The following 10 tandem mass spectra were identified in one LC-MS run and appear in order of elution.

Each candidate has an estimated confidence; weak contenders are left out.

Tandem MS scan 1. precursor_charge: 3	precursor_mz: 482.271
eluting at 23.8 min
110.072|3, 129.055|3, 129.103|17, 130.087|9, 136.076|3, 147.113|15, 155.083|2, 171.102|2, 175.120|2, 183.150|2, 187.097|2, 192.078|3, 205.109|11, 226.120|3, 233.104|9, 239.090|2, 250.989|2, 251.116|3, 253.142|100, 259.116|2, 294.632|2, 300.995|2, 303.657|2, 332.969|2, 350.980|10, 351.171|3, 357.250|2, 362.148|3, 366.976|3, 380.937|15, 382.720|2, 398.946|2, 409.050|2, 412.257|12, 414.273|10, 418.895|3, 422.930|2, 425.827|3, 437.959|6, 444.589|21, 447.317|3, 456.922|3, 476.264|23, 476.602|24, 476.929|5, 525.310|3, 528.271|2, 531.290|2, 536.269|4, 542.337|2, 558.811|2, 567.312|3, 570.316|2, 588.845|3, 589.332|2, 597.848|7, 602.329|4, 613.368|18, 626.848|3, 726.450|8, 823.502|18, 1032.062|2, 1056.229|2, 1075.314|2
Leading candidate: [Acetyl]-AHENKPLAQGPLK
Confidence in the match: 0.99
Competing matches: none
Modified residues: acetylation on the N-terminus
Theoretical neutral mass: 1443.7834 Da
From protein: Cytosolic 5'-nucleotidase 1A (NT5C1A, Q9BXI3)
Observed mass: 1443.791 Da
Order not shown by the fragments: E3-K5, P11-L12
Interpreted peaks: 110.072: Imm-H, 129.103: y1-H2O, 130.087: y1-NH3, 147.113: y1, 155.083: int GP, 233.104: b2-H2O, 239.090: b4-NH3++, 251.116: b2, 351.171: b6-H2O++, 357.250: y3, 362.148: b3-H2O, 412.257: y8++, 414.273: y4, 444.589: y12+++, 476.264: p-H2O+++, 476.602: p-NH3+++, 525.310: y5-NH3, 536.269: b10-NH3++, 542.337: y5, 588.845: y11-H2O++, 589.332: y11-NH3++, 597.848: y11++, 613.368: y6, 726.450: y7, 823.502: y8

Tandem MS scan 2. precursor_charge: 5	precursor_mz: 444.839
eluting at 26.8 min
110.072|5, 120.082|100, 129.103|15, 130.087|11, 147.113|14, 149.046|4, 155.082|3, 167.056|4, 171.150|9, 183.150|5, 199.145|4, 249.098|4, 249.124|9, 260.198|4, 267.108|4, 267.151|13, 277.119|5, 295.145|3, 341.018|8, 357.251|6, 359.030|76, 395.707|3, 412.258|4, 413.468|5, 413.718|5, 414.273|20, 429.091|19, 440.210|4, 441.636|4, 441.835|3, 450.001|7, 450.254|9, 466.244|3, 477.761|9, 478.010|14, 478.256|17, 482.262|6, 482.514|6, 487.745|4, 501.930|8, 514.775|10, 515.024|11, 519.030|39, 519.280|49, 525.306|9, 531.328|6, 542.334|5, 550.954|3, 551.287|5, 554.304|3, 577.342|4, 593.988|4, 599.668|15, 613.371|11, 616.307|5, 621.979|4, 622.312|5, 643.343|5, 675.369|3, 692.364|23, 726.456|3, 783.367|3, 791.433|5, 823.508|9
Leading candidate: FFEHEKAHENKPLAQGPLK
Confidence in the match: 0.99
Competing matches: none
Modified residues: none
Theoretical neutral mass: 2219.1487 Da
From protein: Cytosolic 5'-nucleotidase 1A (NT5C1A, Q9BXI3)
Observed mass: 2219.159 Da
Order not shown by the fragments: H4-K11
Interpreted peaks: 110.072: Imm-H, 120.082: Imm-F, 129.103: y1-H2O, 130.087: y1-NH3, 147.113: y1, 260.198: y2, 267.151: a2, 295.145: b2, 357.251: y3, 412.258: y8++, 414.273: y4, 466.244: int HEKA, 525.306: y5-NH3, 542.334: y5, 599.668: y16+++, 613.371: y6, 621.979: b16+++, 622.312: b16+++ isotope, 726.456: y7, 823.508: y8

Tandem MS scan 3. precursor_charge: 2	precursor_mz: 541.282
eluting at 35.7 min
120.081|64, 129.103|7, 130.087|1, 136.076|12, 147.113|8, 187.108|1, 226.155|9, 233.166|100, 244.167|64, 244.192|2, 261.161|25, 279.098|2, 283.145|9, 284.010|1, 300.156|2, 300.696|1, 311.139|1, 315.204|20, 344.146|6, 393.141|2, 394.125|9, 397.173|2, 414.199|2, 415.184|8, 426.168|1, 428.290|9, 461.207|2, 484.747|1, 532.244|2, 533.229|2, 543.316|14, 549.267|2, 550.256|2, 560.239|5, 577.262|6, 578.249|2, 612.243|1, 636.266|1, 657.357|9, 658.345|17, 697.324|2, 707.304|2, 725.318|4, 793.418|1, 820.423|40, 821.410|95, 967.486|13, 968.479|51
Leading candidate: IFYDN[Deamidated]LAPK
Confidence in the match: 0.99
Competing matches: none
Modified residues: deamidation on N5
Theoretical neutral mass: 1080.5492 Da
From protein: Cytosolic 5'-nucleotidase 1A (NT5C1A, Q9BXI3)
Observed mass: 1080.549 Da
Order not shown by the fragments: none
Interpreted peaks: 120.081: Imm-F, 129.103: y1-H2O, 130.087: y1-NH3, 136.076: Imm-Y, 147.113: y1, 226.155: y2-H2O, 233.166: a2, 244.167: y2, 261.161: b2, 279.098: int YD, 283.145: int FY-CO, 300.156: int N[Deamidated]LA, 311.139: int FY, 315.204: y3, 344.146: int DN[Deamidated]L, 394.125: int YDN[Deamidated], 415.184: int DN[Deamidated]LA, 426.168: int FYD, 428.290: y4, 484.747: y8++, 543.316: y5, 636.266: b5-H2O, 658.345: y6, 821.410: y7, 968.479: y8

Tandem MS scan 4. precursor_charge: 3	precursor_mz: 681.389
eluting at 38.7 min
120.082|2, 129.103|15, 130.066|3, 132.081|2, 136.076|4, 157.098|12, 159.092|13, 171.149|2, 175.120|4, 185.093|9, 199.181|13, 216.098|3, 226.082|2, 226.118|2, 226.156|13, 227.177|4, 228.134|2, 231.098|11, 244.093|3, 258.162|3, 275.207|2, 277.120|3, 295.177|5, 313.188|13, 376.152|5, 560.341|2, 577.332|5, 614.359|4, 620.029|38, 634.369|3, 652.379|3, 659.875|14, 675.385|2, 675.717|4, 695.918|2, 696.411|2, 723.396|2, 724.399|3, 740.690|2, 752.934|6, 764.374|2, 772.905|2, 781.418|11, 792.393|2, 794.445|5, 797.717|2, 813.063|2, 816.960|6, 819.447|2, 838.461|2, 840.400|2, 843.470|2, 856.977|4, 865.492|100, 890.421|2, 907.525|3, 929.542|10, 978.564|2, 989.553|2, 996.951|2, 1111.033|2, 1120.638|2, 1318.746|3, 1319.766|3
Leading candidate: SPKPQNAVTIAVSSRALFR
Confidence in the match: 0.90
Competing matches: none
Modified residues: none
Theoretical neutral mass: 2041.1433 Da
From protein: Cytosolic 5'-nucleotidase 1A (NT5C1A, Q9BXI3)
Observed mass: 2041.145 Da
Order not shown by the fragments: A7-T9, I10-F18
Interpreted peaks: 120.082: Imm-F, 157.098: b3++, 175.120: y1, 185.093: b2, 226.118: int PQ, 226.156: int PK, 295.177: b3-H2O, 313.188: b3, 560.341: y10++, 577.332: y16+++, 620.029: y17+++, 652.379: y18+++, 675.385: p-H2O+++, 675.717: p-NH3+++, 695.918: y13++, 752.934: y14++, 816.960: y15++, 819.447: y7-NH3, 856.977: y16-NH3++, 865.492: y16++, 929.542: y17++, 989.553: y9-NH3

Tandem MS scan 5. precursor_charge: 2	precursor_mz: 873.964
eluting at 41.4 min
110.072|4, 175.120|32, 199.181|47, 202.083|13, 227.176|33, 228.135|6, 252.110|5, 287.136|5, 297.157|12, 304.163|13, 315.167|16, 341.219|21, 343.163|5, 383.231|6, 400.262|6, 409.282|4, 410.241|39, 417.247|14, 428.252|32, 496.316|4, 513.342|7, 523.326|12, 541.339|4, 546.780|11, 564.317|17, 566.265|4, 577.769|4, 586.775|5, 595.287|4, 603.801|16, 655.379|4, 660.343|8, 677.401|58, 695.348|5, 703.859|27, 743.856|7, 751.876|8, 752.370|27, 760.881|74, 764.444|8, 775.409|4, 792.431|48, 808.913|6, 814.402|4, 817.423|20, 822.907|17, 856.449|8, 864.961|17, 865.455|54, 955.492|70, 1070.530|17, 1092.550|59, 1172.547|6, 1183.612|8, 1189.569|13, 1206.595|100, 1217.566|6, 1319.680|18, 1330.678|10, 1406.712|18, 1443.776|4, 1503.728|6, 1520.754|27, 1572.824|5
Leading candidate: LINSINHYDLFIER
Confidence in the match: 0.99
Competing matches: none
Modified residues: none
Theoretical neutral mass: 1745.9101 Da
From protein: Cytosolic 5'-nucleotidase 1A (NT5C1A, Q9BXI3)
Observed mass: 1745.913 Da
Order not shown by the fragments: Y8-D9
Interpreted peaks: 110.072: Imm-H, 175.120: y1, 199.181: a2, 202.083: int NS, 227.176: b2, 228.135: int IN, 252.110: int NH, 287.136: y2-NH3, 297.157: int INS-H2O, 304.163: y2, 315.167: int INS, 341.219: b3, 410.241: b4-H2O, 417.247: y3, 428.252: b4, 513.342: a5, 523.326: b5-H2O, 541.339: b5, 546.780: y8++, 564.317: y4, 595.287: y9-NH3++, 603.801: y9++, 655.379: b6, 660.343: y10++, 677.401: y5, 695.348: y11-NH3++, 703.859: y11++, 751.876: y12-H2O++, 752.370: y12-NH3++, 760.881: y12++, 764.444: a7, 775.409: b7-NH3, 792.431: b7, 808.913: y13-NH3++, 817.423: y13++, 864.961: p-H2O++, 865.455: p-NH3++, 1070.530: b9, 1092.550: y8, 1183.612: b10, 1189.569: y9-NH3, 1206.595: y9, 1319.680: y10, 1330.678: b11, 1406.712: y11, 1443.776: b12, 1503.728: y12-NH3, 1520.754: y12, 1572.824: b13

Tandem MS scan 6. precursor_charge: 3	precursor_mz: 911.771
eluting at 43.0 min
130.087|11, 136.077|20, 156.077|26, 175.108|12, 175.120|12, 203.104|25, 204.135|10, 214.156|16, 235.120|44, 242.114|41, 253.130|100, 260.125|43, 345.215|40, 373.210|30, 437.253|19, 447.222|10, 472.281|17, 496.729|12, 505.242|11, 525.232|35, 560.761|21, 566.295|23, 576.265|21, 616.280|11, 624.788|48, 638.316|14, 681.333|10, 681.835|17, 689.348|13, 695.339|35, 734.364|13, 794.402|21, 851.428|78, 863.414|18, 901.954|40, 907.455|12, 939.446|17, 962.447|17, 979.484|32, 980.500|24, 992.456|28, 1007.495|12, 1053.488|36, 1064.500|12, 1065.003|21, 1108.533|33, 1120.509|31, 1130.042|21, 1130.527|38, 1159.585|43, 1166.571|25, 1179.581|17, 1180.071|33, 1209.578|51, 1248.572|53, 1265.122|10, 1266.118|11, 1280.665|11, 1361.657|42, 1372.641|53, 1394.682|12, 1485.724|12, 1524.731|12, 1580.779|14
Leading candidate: ALFRMDEEQQIYTEQGVEEYVR
Confidence in the match: 0.99
Competing matches: none
Modified residues: none
Theoretical neutral mass: 2732.2752 Da
From protein: Cytosolic 5'-nucleotidase 1A (NT5C1A, Q9BXI3)
Observed mass: 2732.291 Da
Order not shown by the fragments: A1-D6, Y20-V21
Interpreted peaks: 136.077: Imm-Y, 175.120: y1, 437.253: y3, 496.729: b8++, 560.761: b9++, 566.295: y4, 616.280: b10-NH3++, 624.788: b10++, 681.333: b11++, 681.835: b11++ isotope, 695.339: y5, 734.364: b6, 794.402: y6, 851.428: y7, 863.414: b7, 979.484: y8, 992.456: b8, 1108.533: y9, 1120.509: b9, 1209.578: y10, 1248.572: b10, 1361.657: b11, 1372.641: y11, 1485.724: y12, 1524.731: b12

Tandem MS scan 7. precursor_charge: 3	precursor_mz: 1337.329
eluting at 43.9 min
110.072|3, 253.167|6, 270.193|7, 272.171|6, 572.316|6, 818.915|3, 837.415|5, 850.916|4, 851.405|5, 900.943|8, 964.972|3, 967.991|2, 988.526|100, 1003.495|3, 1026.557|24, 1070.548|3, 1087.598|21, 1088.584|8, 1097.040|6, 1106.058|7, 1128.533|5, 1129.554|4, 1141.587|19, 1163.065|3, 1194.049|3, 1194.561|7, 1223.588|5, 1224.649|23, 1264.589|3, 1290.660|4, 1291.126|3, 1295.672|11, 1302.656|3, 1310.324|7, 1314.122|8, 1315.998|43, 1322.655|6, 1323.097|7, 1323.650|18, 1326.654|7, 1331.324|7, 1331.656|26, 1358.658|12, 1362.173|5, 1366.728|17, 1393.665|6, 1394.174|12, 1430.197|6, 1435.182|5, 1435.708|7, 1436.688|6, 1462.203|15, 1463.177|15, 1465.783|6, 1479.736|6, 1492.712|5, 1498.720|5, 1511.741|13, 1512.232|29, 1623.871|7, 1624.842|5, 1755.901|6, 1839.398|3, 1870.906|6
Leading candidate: IRPHIFFDDQM[Oxidation]FHVAGAQEMGTVAAHVPYGVAQTPR
Confidence in the match: 0.90
Competing matches: none
Modified residues: oxidation on M11
Theoretical neutral mass: 4008.9516 Da
From protein: Cytosolic 5'-nucleotidase 1A (NT5C1A, Q9BXI3)
Observed mass: 4008.965 Da
Order not shown by the fragments: I1-R2, P3-D8, Q10-H13, G16-E19, G21-T22, P28-V31, A32-T34, P35-R36
Interpreted peaks: 110.072: Imm-H, 253.167: b2-NH3, 270.193: b2, 272.171: y2, 572.316: y5, 850.916: b13++, 988.526: y9, 1026.557: b8, 1070.548: y21++, 1087.598: y10, 1097.040: y22-H2O++, 1106.058: y22++, 1128.533: b19++, 1141.587: b9, 1194.049: b20++, 1194.561: b20++ isotope, 1224.649: y11, 1264.589: b22-NH3++, 1295.672: y12, 1314.122: b23-NH3++, 1315.998: p-CH4SO+++, 1331.324: p-H2O+++, 1331.656: p-NH3+++, 1362.173: y26-H2O++, 1366.728: y13, 1393.665: b25++, 1394.174: b25++ isotope, 1435.182: y27++, 1462.203: b26++, 1465.783: y14, 1492.712: y28++, 1511.741: b27++, 1512.232: b27++ isotope, 1623.871: y16, 1870.906: b15

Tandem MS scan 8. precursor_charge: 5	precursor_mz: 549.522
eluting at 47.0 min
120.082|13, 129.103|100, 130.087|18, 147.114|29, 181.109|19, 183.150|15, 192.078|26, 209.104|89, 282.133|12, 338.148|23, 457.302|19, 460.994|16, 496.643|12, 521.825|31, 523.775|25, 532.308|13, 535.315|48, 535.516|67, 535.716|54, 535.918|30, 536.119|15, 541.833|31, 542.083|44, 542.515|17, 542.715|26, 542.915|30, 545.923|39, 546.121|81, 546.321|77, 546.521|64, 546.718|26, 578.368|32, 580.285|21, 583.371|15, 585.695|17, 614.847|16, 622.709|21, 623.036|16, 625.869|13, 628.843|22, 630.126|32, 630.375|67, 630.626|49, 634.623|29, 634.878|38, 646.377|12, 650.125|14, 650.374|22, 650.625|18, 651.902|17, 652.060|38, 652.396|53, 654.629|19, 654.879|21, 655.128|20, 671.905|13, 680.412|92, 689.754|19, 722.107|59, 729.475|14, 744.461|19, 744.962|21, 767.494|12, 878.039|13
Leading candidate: AHENKPLAQGPLKGFLEALGRLQKK
Confidence in the match: 0.99
Competing matches: none
Modified residues: none
Theoretical neutral mass: 2742.5657 Da
From protein: Cytosolic 5'-nucleotidase 1A (NT5C1A, Q9BXI3)
Observed mass: 2742.574 Da
Order not shown by the fragments: N4-K5, A8-Q9, P11-L12, A18-L19, G20-K24
Interpreted peaks: 120.082: Imm-F, 129.103: y1-H2O, 130.087: y1-NH3, 147.114: y1, 181.109: a2, 209.104: b2, 282.133: b5-NH3++, 338.148: b3, 457.302: y8++, 496.643: y13+++, 521.825: y9++, 523.775: b10++, 535.315: y24^5, 535.516: y24^5 isotope, 535.716: y24^5 2nd isotope, 535.918: y24^5 3rd isotope, 545.923: p-H2O^5, 546.121: p-NH3^5, 546.321: p-NH3^5 isotope, 546.521: p-NH3^5 2nd isotope, 546.718: p-NH3^5 3rd isotope, 578.368: y10++, 580.285: b5, 585.695: y16+++, 628.843: b12++, 651.902: y11++, 652.060: y18+++, 652.396: y18+++ isotope, 671.905: y12-NH3++, 680.412: y12++, 689.754: y19+++, 722.107: y20+++, 729.475: y6, 744.461: y13++, 744.962: y13++ isotope, 878.039: y16++

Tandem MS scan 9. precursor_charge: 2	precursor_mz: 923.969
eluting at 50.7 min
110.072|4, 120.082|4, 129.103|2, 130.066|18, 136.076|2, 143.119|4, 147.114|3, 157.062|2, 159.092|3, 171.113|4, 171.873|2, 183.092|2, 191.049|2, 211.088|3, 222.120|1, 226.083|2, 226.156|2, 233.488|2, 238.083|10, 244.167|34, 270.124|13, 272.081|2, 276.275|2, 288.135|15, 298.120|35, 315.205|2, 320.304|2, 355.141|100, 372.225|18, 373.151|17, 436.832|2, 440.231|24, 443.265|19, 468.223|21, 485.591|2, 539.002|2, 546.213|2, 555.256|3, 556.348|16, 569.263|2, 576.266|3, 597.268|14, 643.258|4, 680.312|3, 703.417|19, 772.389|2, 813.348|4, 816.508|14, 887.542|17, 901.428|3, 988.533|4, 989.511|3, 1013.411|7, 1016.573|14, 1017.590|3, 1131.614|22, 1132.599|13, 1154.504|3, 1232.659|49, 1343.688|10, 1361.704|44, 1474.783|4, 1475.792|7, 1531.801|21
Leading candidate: [Acetyl]-SWGLETDEALFLAGAPK
Confidence in the match: 0.99
Competing matches: none
Modified residues: acetylation on the N-terminus
Theoretical neutral mass: 1845.9149 Da
From protein: Cytosolic 5'-nucleotidase 1A (NT5C1A, Q9BXI3)
Observed mass: 1845.923 Da
Order not shown by the fragments: S1-W2
Interpreted peaks: 120.082: Imm-F, 129.103: y1-H2O, 143.119: int GL-CO, 147.114: y1, 159.092: Imm-W, 171.113: int GL, 226.156: y2-H2O, 244.167: y2, 288.135: a2, 298.120: b2-H2O, 315.205: y3, 355.141: b3-H2O, 372.225: y4, 373.151: b3, 443.265: y5, 468.223: b4-H2O, 556.348: y6, 597.268: b5-H2O, 703.417: y7, 813.348: b7-H2O, 816.508: y8, 887.542: y9, 1016.573: y10, 1131.614: y11, 1232.659: y12, 1343.688: y13-H2O, 1361.704: y13, 1474.783: y14, 1475.792: y14 isotope, 1531.801: y15

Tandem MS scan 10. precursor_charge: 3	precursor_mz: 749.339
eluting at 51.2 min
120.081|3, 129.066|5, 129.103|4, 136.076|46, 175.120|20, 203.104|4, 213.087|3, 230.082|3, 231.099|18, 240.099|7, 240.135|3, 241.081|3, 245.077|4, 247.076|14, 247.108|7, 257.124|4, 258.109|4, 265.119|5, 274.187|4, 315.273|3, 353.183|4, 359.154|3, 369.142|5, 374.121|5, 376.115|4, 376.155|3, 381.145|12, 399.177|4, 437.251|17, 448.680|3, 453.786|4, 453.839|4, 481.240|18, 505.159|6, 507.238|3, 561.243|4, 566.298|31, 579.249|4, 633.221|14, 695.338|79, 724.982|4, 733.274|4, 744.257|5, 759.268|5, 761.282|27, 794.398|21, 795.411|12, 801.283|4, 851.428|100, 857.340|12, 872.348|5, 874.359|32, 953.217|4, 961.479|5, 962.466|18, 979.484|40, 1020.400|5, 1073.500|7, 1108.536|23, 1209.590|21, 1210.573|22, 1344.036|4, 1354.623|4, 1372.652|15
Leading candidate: MDEEQQIYTEQGVEEYVR
Confidence in the match: 0.99
Competing matches: none
Modified residues: none
Theoretical neutral mass: 2244.9845 Da
From protein: Cytosolic 5'-nucleotidase 1A (NT5C1A, Q9BXI3)
Observed mass: 2244.995 Da
Order not shown by the fragments: M1-D2
Interpreted peaks: 136.076: Imm-Y, 175.120: y1, 203.104: int TE-CO, 213.087: int TE-H2O, 231.099: int TE, 240.099: int EQ-H2O, 245.077: int DE, 247.076: b2, 247.108: int YT-H2O, 257.124: int QQ, 258.109: int EQ, 265.119: int YT, 274.187: y2, 359.154: int TEQ, 374.121: int DEE, 376.115: b3, 437.251: y3, 481.240: y8-H2O++, 505.159: b4, 566.298: y4, 633.221: b5, 695.338: y5, 744.257: b6-NH3, 761.282: b6, 794.398: y6, 851.428: y7, 857.340: b7-NH3, 874.359: b7, 961.479: y8-H2O, 962.466: y8-NH3, 979.484: y8, 1020.400: b8-NH3, 1108.536: y9, 1209.590: y10, 1354.623: y11-H2O, 1372.652: y11

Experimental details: The origin of the sample is Homo sapiens. The proteins were cleaved with trypsin. For these spectra the fragmentation method was HCD.